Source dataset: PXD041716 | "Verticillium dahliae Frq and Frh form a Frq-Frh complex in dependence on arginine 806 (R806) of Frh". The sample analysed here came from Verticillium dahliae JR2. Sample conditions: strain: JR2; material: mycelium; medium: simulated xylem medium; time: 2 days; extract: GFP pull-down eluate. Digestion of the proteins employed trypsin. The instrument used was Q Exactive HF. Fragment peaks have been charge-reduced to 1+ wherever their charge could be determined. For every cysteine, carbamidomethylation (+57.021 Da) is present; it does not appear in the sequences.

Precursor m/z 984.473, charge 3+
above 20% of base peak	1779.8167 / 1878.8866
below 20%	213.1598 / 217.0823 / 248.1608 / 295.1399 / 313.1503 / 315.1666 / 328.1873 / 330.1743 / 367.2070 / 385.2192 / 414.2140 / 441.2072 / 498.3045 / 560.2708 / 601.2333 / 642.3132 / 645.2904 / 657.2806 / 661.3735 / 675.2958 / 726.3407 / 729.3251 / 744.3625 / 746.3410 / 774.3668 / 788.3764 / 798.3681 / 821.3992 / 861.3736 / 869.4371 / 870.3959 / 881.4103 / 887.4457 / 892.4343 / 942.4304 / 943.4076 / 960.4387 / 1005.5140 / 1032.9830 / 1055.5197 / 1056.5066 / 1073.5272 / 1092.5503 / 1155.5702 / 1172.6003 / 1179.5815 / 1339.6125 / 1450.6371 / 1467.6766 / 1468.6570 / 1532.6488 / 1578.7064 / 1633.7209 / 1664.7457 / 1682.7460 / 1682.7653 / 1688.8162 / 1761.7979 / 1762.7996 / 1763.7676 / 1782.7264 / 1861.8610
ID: VLDTGSSNLWVPSQQCSSIACYLHTK
Posterior probability: 99%
Modified residues: only the fixed ones; Molecular formula: C127H199N35O42S2; Bonds covered: 19 of 25; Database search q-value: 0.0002; Protein match: Peptidase A1 domain-containing protein (BJF96_g4159, A0A2J8CLK8); Protein positions: 100-125; Species: Verticillium dahliae; Neutral mass: 2950.397 Da; Specificity: one end was not made by the enzyme; Residues whose order the peaks leave open: V1-L2, T4-N8, T25-K26
Peak annotations:
m/z 248.1608: y2
m/z 385.2192: y3
m/z 498.3045: y4
m/z 661.3735: y5
m/z 821.3992: y6
m/z 892.4343: y7
m/z 1005.5140: y8
m/z 1092.5503: y9
m/z 1179.5815: y10
m/z 1339.6125: y11
m/z 1467.6766: y12
m/z 798.3681: y13 2+
m/z 1682.7653: y14
m/z 1779.8167: y15
m/z 1878.8866: y16
m/z 1032.9830: y17 2+
m/z 213.1598: b2
m/z 328.1873: b3
m/z 774.3668: b8
m/z 887.4457: b9
m/z 1073.5272: b10
m/z 1172.6003: b11
m/z 367.2070: y3-H2O
m/z 1450.6371: y12-NH3
m/z 1578.7064: y13-NH3
m/z 1664.7457: y14-H2O
m/z 1761.7979: y15-H2O
m/z 1762.7996: y15-NH3
m/z 881.4103: y15-H2O 2+
m/z 1861.8610: y16-NH3
m/z 642.3132: b7-H2O
m/z 869.4371: b9-H2O
m/z 1055.5197: b10-H2O
m/z 1056.5066: b10-NH3
m/z 1155.5702: b11-NH3
m/z 217.0823: internal-DT
m/z 295.1399: internal-PSQ-H2O
m/z 313.1503: internal-PSQ
m/z 315.1666: internal-SNL
m/z 414.2140: internal-NLW
m/z 441.2072: internal-PSQQ